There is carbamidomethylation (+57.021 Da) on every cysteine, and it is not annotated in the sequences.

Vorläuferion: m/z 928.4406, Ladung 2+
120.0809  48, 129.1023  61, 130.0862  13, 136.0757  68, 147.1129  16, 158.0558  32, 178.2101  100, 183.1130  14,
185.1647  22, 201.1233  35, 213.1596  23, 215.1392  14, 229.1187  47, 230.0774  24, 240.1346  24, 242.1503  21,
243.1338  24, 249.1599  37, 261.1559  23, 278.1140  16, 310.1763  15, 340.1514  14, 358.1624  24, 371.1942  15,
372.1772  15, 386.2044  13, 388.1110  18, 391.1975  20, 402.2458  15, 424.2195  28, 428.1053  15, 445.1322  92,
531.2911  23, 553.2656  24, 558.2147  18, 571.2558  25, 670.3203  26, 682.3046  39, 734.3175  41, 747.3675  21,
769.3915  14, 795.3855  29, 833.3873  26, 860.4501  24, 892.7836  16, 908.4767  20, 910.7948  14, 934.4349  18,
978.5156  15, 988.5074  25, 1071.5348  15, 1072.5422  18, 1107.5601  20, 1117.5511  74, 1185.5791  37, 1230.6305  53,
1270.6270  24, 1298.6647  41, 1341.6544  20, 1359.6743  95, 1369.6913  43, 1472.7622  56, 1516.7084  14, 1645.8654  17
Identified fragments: {"y1-18": 129.10, "y1-17": 130.09, "immonium Y": 136.08, "y1": 147.11, "y2": 261.16, "internal-IEE": 372.18, "internal-INY": 391.20, "y3": 424.22, "y4": 553.27, "y5": 682.30, "y6": 795.39, "y7": 908.48, "y8": 1071.53, "y8 13C": 1072.54, "y9": 1185.58, "y10": 1298.66}
Candidate: (ac)-N(deam)DDGLINYLIEEYNK
Posterior probability: 90%
Molecular formula: C82H122N18O31
Calculated monoisotopic mass: 1854.8523 Da
Share of listed intensity explained: 25%

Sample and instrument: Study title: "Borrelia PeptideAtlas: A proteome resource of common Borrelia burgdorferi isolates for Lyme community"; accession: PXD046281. Derived from Borreliella burgdorferi. Experimental condition: run type: fraction series; strain: B31-5A4; extract: total proteome, high pH reversed-phase fractionation; fraction: fraction 13.